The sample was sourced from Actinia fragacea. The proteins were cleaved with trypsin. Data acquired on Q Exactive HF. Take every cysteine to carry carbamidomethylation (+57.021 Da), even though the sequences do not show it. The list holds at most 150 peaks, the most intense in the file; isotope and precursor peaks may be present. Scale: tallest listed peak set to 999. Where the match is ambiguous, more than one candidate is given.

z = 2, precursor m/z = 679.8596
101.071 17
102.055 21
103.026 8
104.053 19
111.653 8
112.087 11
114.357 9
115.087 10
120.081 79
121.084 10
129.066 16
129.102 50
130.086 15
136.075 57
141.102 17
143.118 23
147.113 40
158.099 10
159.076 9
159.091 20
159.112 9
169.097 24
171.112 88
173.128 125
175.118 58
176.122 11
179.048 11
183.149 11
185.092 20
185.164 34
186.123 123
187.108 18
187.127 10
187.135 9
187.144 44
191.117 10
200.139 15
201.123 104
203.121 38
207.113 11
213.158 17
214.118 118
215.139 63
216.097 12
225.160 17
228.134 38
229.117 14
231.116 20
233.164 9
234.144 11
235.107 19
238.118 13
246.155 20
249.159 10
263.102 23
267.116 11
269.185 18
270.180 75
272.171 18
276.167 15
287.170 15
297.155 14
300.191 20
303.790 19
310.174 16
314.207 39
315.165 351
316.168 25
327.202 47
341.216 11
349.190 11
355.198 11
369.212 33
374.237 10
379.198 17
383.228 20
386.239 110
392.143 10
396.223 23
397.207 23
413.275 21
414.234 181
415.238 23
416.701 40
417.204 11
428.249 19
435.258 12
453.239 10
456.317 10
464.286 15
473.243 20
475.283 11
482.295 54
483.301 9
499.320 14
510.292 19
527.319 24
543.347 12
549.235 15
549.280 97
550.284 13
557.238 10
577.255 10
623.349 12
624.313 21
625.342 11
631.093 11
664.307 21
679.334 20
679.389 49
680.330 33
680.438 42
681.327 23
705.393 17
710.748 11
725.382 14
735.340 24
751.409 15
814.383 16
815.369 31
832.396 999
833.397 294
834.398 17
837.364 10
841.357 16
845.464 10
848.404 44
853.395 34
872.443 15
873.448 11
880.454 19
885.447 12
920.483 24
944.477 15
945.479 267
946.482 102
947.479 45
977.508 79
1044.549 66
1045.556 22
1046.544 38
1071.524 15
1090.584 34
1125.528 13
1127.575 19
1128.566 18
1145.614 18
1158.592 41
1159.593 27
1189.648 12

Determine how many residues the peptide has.
12 residues long.

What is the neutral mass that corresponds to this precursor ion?
1357.705 Da, where the mass equals 2 times (m/z − 1.00728).

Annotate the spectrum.
175.12 [y1 +R], 276.17 [y2 +T], 549.28 [y4 +CL], 664.31 [y5 +D], 735.34 [y6 +A], 832.40 [y7 +P], 416.70 [y7^2], 945.48 [y8 +L], 473.24 [y8^2], 1044.55 [y9 +V], 1158.59 [y10 +N], 201.12 [b2 +SL], 315.17 [b3 +N], 414.23 [b4 +V], 527.32 [b5 +L], 814.38 [y7-H2O], 815.37 [y7-NH3], 297.16 [b3-H2O], 396.22 [b4-H2O], 397.21 [b4-NH3], 510.29 [b5-NH3], 173.13 [a2], 287.17 [a3], 386.24 [a4], 499.32 [a5], 141.10 [PA-CO internal], 169.10 [PA internal], 185.16 [VL-CO internal], 186.12 [NV-CO internal], 187.14 [LT-CO internal], 200.14 [LN-CO internal], 213.16 [VL internal], 214.12 [NV internal], 215.14 [LT internal], 228.13 [LN internal], 327.20 [LNV internal], 557.24 [PADCL internal], 112.09 [immonium R-NH3], 176.12 [y1 13C], 187.13 [NV-CO internal 13C], 316.17 [b3 13C], 415.24 [b4 13C], 417.20 [y7^2 13C], 550.28 [y4 13C], 833.40 [y7 13C], 834.40 [y7 13C2], 946.48 [y8 13C], 947.48 [y8 13C2], 1045.56 [y9 13C], 1159.59 [y10 13C]

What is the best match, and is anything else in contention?
SLNVLPADCLTR
ID confidence: confident

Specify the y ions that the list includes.
y1, y2, y4, y5, y6, y7, y8, y9 and y10.

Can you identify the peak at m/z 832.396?
m/z 832.396 is y7: the last 7 residues (PADCLTR), charge 1+.

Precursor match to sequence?
m/z (calc) = 679.8585; error = +1.7 ppm.

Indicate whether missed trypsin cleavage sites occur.
None were missed.